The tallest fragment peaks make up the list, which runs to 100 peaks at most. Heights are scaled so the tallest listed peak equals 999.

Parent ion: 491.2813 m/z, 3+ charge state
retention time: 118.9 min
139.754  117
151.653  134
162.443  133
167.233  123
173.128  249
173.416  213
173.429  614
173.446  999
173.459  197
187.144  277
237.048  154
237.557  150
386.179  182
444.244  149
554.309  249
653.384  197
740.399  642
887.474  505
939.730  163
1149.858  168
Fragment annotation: 554.309 y4+, 653.384 y5+, 740.399 y6+, 887.474 y7+, 444.244 y7++, 187.144 a2+
Proposed peptide: ITVGTLFSVLHER (confidence 90%)
Mods: none | From protein: Inactive serine/threonine-protein kinase TEX14 (Tex14, Q7M6U3) | Taxon: Mus musculus | Order taken from the database: I1-L6, L10-R13

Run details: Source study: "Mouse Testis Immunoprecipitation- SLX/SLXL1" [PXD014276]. Origin (species): Mus musculus. Recorded for this sample: material: testis lysate; treatment: SLX/SLXL1 antibody immunoprecipitation. Protein cleavage by trypsin. For these spectra the fragmentation method was HCD.